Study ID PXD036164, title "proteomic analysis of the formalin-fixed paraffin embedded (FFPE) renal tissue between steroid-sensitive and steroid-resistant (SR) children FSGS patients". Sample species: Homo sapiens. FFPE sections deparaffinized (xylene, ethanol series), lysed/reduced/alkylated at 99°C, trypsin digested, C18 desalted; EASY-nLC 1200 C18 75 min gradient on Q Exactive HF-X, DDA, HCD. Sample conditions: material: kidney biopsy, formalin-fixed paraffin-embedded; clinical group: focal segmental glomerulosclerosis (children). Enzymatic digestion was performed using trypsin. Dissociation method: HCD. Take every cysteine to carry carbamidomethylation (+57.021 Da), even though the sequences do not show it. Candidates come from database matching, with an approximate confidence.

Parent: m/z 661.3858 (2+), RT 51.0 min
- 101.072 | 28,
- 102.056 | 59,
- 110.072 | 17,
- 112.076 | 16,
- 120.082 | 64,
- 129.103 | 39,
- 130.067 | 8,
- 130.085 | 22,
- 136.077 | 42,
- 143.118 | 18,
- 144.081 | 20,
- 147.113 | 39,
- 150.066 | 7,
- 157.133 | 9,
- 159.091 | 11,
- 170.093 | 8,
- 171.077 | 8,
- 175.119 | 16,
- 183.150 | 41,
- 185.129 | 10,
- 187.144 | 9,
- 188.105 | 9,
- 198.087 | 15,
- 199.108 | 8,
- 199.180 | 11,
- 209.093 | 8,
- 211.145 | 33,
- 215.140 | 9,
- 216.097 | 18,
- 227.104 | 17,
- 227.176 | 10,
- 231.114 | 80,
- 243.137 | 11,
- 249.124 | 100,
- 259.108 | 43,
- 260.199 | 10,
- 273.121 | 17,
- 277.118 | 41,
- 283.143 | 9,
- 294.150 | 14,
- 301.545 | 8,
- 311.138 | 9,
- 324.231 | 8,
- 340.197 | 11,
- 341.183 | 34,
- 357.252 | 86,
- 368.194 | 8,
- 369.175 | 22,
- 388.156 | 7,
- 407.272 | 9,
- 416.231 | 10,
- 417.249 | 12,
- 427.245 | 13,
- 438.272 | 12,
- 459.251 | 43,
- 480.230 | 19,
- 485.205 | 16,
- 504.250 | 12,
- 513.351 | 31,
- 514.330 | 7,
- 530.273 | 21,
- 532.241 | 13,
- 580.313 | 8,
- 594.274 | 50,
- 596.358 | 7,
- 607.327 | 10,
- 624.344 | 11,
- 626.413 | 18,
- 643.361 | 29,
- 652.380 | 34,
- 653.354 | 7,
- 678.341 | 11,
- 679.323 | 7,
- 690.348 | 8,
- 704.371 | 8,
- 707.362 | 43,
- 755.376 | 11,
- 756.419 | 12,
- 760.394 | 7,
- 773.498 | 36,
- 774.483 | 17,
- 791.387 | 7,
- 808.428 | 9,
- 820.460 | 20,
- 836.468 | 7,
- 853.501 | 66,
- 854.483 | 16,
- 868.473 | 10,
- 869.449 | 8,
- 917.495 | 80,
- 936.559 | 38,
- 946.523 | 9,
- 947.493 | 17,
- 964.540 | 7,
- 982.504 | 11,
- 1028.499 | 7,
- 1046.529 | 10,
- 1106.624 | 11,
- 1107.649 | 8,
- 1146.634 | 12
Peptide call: QSGLYFIK[Formyl]PLK, 90%
Calculated monoisotopic mass: 1320.7442 Da
Matched intensity: 28%
Backbone bonds with an ion: 7 of 10
Protein: Fibrinogen gamma chain (FGG, P02679)
Residues: 189-199
Precursor neutral mass: 1320.757 Da
Residues whose order the peaks leave open: Q1-S2, F6-K8
Peak assignments: 147.113 = y1, 260.199 = y2, 357.252 = y3, 773.498 = y6, 936.559 = y7, 216.097 = b2, 273.121 = b3, 129.103 = y1-H2O, 130.085 = y1-NH3, 198.087 = b2-H2O, 368.194 = b4-H2O, 369.175 = b4-NH3, 532.241 = b5-NH3, 947.493 = b8-H2O, 101.072 = a1, 188.105 = a2, 652.380 = p-H2O^2, 417.249 = int FIK[Formyl], 580.313 = int YFIK[Formyl], 120.082 = imm(F), 136.077 = imm(Y)